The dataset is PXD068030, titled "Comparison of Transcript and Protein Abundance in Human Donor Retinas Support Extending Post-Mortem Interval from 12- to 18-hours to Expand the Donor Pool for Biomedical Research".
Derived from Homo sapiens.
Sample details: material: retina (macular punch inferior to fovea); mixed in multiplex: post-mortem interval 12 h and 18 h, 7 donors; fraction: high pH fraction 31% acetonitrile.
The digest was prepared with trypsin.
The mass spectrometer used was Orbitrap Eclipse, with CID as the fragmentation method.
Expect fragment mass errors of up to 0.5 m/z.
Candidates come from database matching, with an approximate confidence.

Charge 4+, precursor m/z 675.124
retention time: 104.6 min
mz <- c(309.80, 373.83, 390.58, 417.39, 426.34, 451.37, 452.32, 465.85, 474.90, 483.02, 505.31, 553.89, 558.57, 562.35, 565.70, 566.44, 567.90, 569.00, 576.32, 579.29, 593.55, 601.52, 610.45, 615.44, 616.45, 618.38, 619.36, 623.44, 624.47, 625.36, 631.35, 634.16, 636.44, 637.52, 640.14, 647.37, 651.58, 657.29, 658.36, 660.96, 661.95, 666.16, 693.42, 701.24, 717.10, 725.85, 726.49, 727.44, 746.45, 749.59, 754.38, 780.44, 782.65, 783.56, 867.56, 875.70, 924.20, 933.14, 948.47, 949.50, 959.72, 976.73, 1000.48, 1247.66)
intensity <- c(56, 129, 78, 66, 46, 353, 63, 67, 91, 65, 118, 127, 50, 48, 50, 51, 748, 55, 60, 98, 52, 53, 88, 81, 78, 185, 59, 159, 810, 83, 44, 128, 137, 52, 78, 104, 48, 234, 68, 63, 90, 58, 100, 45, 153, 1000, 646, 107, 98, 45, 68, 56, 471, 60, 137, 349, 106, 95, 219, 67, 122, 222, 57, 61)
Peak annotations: y1 = 451.37 | y2 = 579.29 | y3 = 636.44 | y4 = 693.42 | y5 = 780.44 | y6²⁺ = 426.34 | y11²⁺ = 725.85 | y12²⁺ = 782.65 | y13²⁺ = 875.70 | y14²⁺ = 933.14 | y15²⁺ = 976.73 | b2 = 505.31 | b3 = 618.38 | b4 = 746.45 | b4²⁺ = 373.83 | b6 = 948.47 | b6²⁺ = 474.90 | b7²⁺ = 567.90 | b8 = 1247.66 | b8²⁺ = 624.47 | b12²⁺ = 867.56 | b14²⁺ = 959.72 | y2-NH3 = 562.35 | y11-H2O²⁺ = 717.10 | b13²⁺ or y14-H2O²⁺ = 924.20 | y1 M+1 = 452.32 | y3 M+1 = 637.52 | b6 M+1 = 949.50
Best candidate: [+304.2071]-EALQSDWLPFELLASGGQK[+304.2071] [0.99]
Formula: C111[13C]14H195N25[15N]4O36
Monoisotopic mass: 2696.4671 Da
Backbone bonds with an ion: 14 of 18
From protein: UBX domain-containing protein 6 (UBXN6, Q9BZV1)
Residues: 368-386
Species: Homo sapiens
Observed mass: 2696.467 Da